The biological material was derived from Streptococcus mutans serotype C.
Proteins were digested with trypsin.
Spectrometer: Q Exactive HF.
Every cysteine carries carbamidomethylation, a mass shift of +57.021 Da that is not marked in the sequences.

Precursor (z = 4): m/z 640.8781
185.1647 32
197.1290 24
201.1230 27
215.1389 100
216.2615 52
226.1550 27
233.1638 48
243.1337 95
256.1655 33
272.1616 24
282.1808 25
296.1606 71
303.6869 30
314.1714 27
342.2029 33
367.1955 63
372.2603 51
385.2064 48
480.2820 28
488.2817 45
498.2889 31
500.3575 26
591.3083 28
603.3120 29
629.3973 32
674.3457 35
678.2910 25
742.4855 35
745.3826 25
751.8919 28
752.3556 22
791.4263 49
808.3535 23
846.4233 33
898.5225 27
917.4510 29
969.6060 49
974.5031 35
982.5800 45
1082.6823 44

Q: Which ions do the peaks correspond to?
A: y3 = 372.2603, y4 = 500.3575, y5 = 629.3973, y6 = 742.4855, y8 = 969.6060, y9 = 1082.6823, y15^2+ = 898.5225, y17^2+ = 982.5800, b2 = 243.1337, b3 = 314.1714, b4 = 385.2064, b5 = 498.2889, b3-H2O = 296.1606, b4-H2O = 367.1955, b5-H2O = 480.2820, a2 = 215.1389, internal VP = 197.1290, internal KP = 226.1550, internal IAA = 256.1655, internal PAL = 282.1808

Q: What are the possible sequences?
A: EIAAIVPALEQETILNLLEKPKK (almost certain)

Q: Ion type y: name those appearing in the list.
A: y3, y4, y5, y6, y8, y9, y15 and y17.